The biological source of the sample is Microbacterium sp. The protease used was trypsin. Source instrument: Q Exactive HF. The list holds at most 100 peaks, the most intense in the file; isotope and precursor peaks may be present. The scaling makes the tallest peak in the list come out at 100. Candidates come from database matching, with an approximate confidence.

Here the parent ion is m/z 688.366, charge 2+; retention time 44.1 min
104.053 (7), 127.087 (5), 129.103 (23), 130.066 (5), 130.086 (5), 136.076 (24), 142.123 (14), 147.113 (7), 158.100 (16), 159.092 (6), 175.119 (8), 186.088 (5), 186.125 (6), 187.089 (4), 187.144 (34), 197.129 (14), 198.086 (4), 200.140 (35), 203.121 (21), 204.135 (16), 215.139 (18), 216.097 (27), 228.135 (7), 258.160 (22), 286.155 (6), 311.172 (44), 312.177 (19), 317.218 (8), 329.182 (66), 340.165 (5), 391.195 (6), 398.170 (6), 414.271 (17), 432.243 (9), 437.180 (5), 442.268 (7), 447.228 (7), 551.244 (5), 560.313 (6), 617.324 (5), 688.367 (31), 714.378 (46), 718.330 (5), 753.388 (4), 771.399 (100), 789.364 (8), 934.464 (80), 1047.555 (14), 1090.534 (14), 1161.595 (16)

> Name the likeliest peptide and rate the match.
#1 ITNLYGPGQDLGK - very strong, 99%

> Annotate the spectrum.
* 129.103 = y1-H2O
* 130.086 = y1-NH3
* 136.076 = imm(Y)
* 147.113 = y1
* 186.088 = int GQ
* 186.125 = y2-H2O
* 187.144 = a2
* 197.129 = b2-H2O
* 198.086 = int TN-H2O
* 200.140 = int NL-CO
* 204.135 = y2
* 215.139 = b2
* 216.097 = int TN
* 228.135 = int NL
* 311.172 = b3-H2O
* 312.177 = b3-H2O M+1
* 317.218 = y3
* 329.182 = b3
* 340.165 = int GPGQ
* 391.195 = int NLY
* 398.170 = int PGQD
* 414.271 = a4
* 432.243 = y4
* 442.268 = b4
* 560.313 = y5
* 617.324 = y6
* 688.367 = precursor²⁺
* 714.378 = y7
* 753.388 = y8-H2O
* 771.399 = y8
* 934.464 = y9
* 1047.555 = y10
* 1161.595 = y11

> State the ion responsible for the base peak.
m/z 771.399 corresponds to y8, i.e. the last 8 residues (GPGQDLGK), charge 1+.